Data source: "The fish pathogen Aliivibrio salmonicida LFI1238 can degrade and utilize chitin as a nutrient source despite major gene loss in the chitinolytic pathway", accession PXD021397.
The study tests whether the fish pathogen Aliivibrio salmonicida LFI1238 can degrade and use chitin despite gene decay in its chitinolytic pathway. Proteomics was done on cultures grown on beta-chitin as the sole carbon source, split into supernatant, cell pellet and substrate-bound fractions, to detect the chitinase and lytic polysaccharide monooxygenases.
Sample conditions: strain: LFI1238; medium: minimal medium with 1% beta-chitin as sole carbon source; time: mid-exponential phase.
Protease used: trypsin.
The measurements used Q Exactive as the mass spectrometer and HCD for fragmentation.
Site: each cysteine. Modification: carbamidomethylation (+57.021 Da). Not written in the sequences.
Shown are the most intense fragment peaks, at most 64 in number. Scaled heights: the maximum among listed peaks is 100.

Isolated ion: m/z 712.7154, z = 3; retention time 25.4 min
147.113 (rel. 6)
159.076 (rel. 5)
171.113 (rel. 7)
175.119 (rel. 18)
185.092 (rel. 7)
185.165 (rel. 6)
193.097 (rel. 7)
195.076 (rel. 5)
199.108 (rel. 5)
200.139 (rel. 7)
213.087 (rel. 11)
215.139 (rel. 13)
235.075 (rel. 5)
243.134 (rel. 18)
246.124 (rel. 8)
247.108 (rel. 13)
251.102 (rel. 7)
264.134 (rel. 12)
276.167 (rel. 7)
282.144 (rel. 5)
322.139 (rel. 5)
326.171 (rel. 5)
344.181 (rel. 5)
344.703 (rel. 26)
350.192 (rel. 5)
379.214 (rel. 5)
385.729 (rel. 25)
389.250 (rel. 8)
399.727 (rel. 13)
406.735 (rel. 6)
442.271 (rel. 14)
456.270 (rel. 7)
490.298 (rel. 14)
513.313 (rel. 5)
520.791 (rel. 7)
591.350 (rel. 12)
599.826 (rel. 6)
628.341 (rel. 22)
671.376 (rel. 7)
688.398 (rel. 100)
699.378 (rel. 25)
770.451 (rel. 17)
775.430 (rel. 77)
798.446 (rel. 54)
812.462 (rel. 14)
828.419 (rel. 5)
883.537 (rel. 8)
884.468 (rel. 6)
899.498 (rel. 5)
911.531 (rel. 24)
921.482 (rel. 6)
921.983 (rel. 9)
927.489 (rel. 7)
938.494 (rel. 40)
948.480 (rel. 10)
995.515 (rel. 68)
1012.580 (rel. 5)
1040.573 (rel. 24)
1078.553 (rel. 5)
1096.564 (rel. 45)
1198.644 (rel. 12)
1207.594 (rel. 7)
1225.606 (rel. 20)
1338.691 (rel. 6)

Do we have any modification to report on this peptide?
None.

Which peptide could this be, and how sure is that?
#1 KRVEDAVLETGYSPTTLTR	confident, 99%

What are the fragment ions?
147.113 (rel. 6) [none]
159.076 (rel. 5) [int. TG]
171.113 (rel. 7) [int. AV]
175.119 (rel. 18) [y(1)]
185.092 (rel. 7) [int. SP]
185.165 (rel. 6) [none]
193.097 (rel. 7) [none]
195.076 (rel. 5) [none]
199.108 (rel. 5) [int. PT]
200.139 (rel. 7) [none]
213.087 (rel. 11) [none]
215.139 (rel. 13) [int. TL]
235.075 (rel. 5) [none]
243.134 (rel. 18) [int. LE]
246.124 (rel. 8) [none]
247.108 (rel. 13) [none]
251.102 (rel. 7) [int. YS]
264.134 (rel. 12) [none]
276.167 (rel. 7) [y(2)]
282.144 (rel. 5) [none]
322.139 (rel. 5) [int. TGY]
326.171 (rel. 5) [int. LET-H2O]
344.181 (rel. 5) [int. LET]
344.703 (rel. 26) [y(6)^2]
350.192 (rel. 5) [b(6)^2]
379.214 (rel. 5) [y(7)-H2O^2]
385.729 (rel. 25) [none]
389.250 (rel. 8) [y(3)]
399.727 (rel. 13) [b(7)^2]
406.735 (rel. 6) [none]
442.271 (rel. 14) [none]
456.270 (rel. 7) [b(8)^2]
490.298 (rel. 14) [y(4)]
513.313 (rel. 5) [b(4)]
520.791 (rel. 7) [b(9)^2]
591.350 (rel. 12) [y(5)]
599.826 (rel. 6) [b(11)^2]
628.341 (rel. 22) [b(5)]
671.376 (rel. 7) [y(6)-NH3]
688.398 (rel. 100) [y(6)]
699.378 (rel. 25) [b(6)]
770.451 (rel. 17) [a(7)]
775.430 (rel. 77) [y(7)]
798.446 (rel. 54) [b(7)]
812.462 (rel. 14) [none]
828.419 (rel. 5) [none]
883.537 (rel. 8) [a(8)]
884.468 (rel. 6) [none]
899.498 (rel. 5) [none]
911.531 (rel. 24) [b(8)]
921.482 (rel. 6) [none]
921.983 (rel. 9) [b(17)-H2O^2]
927.489 (rel. 7) [none]
938.494 (rel. 40) [y(8)]
948.480 (rel. 10) [none]
995.515 (rel. 68) [y(9)]
1012.580 (rel. 5) [a(9)]
1040.573 (rel. 24) [b(9)]
1078.553 (rel. 5) [y(10)-H2O]
1096.564 (rel. 45) [y(10)]
1198.644 (rel. 12) [b(11)]
1207.594 (rel. 7) [y(11)-H2O]
1225.606 (rel. 20) [y(11)]
1338.691 (rel. 6) [y(12)]

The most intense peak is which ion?
The peak at m/z 688.398 belongs to y(6), i.e. the last 6 residues (PTTLTR), charge 1+.

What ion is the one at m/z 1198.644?
The annotation at m/z 1198.644 is b(11), which stands for the first 11 residues (KRVEDAVLETG), charge 1+.

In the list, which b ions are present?
b4, b5, b6, b7, b8, b9 and b11.

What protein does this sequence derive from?
HTH-type transcriptional repressor CytR (cytR, B6EMM2), residues 34 to 52.